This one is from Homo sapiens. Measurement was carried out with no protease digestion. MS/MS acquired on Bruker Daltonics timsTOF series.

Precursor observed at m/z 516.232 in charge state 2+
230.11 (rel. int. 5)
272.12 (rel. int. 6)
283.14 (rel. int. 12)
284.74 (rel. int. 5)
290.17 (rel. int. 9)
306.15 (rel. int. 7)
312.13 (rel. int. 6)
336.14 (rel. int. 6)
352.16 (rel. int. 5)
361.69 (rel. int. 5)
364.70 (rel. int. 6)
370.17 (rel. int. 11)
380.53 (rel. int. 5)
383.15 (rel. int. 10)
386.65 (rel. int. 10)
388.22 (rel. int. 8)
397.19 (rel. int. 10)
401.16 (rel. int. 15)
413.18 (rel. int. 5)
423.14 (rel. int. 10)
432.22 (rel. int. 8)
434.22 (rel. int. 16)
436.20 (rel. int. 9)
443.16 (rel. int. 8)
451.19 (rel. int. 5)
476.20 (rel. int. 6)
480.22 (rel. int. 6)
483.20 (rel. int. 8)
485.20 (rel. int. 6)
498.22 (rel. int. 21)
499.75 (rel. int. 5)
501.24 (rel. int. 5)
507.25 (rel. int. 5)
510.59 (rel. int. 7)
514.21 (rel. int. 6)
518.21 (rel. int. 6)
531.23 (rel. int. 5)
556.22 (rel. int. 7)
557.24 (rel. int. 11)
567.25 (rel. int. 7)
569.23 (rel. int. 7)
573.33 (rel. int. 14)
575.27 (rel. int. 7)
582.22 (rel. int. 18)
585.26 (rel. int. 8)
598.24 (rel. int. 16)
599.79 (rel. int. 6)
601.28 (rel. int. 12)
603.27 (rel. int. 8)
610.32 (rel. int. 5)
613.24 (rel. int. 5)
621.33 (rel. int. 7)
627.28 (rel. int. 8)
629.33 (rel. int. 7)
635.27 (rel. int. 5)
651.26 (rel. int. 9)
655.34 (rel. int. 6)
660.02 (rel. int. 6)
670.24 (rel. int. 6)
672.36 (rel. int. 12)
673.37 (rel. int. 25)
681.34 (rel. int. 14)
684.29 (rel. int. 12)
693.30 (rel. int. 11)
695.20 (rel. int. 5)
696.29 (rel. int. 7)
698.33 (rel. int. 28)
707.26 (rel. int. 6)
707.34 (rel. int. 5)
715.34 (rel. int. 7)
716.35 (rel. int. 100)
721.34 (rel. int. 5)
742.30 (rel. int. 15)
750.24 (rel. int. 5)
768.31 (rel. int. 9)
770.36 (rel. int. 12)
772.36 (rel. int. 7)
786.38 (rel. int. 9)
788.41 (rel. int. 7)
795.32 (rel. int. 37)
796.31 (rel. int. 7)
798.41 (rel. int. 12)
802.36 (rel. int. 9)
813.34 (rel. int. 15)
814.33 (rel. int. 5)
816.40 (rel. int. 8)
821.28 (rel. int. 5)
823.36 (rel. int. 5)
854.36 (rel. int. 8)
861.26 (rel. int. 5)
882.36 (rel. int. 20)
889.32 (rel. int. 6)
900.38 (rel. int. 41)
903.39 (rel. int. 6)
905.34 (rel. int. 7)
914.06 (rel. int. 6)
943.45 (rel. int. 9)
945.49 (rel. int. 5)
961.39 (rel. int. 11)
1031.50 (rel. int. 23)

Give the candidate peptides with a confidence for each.
* GEEPGQSGASL, 0.99

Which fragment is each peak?
y3 290.17, y5 434.22, y8 716.35, b4 413.18, b6 598.24, b8 742.30, b9 813.34, b10 900.38, y7-H2O 601.28, y8-H2O 698.33, b9-H2O 795.32, b9-NH3 796.31, b10-H2O 882.36, internal PGQ 283.14, internal PGQS 370.17, internal PGQSGA 498.22, b9 isotope 814.33

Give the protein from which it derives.
Protein mono-ADP-ribosyltransferase PARP10 (PARP10, Q53GL7), residues 298 to 308.

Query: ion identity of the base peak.
m/z 716.35 corresponds to y8, i.e. the last 8 residues (PGQSGASL), charge 1+.

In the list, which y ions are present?
y3, y5 and y8.